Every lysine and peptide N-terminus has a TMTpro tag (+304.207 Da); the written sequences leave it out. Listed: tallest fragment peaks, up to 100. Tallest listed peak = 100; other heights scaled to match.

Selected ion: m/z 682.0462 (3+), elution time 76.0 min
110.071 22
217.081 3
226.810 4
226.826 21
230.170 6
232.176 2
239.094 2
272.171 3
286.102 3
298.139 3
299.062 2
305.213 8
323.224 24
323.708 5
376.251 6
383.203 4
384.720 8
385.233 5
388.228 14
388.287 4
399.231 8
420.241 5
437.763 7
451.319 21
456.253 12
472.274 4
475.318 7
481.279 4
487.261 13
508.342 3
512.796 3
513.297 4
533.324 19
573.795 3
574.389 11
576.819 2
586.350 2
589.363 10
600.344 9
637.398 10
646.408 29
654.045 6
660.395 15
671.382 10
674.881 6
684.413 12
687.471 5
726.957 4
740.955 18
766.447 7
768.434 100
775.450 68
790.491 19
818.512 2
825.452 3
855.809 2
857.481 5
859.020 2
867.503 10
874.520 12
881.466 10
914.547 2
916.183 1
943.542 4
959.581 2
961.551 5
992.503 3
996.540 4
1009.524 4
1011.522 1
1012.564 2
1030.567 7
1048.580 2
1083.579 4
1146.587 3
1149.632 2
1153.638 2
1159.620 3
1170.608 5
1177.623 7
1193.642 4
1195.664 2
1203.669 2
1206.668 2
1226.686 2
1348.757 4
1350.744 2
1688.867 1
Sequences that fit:
#1 DLIEVSSEVPAISPQR	0.99
Modifications: only the fixed ones; Error: -0.2 ppm; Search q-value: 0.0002; Neutral mass: 2043.117 Da
Ion assignments:
217.081,internal SE
305.213,intact tag
383.203,y3-17
384.720,y7^2
420.241,b1
487.261,y4
533.324,b2
600.344,y5
646.408,b3
671.382,y6
768.434,y7
775.450,b4
867.503,y8
874.520,b5
943.542,b6-18
961.551,b6
996.540,y9
1030.567,b7-18
1048.580,b7
1083.579,y10
1149.632,a8
1159.620,b8-18
1170.608,y11
1177.623,b8

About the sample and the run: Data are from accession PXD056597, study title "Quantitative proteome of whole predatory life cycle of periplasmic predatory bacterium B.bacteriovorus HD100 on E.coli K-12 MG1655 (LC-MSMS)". The sample was taken from Bdellovibrio bacteriovorus HD100. Sample conditions: strain: HD100 and K-12 MG1655; material: cell pellet; genotype: wild type; medium: Ca/HEPES buffer. The protease used was trypsin. Run on Orbitrap Fusion Lumos.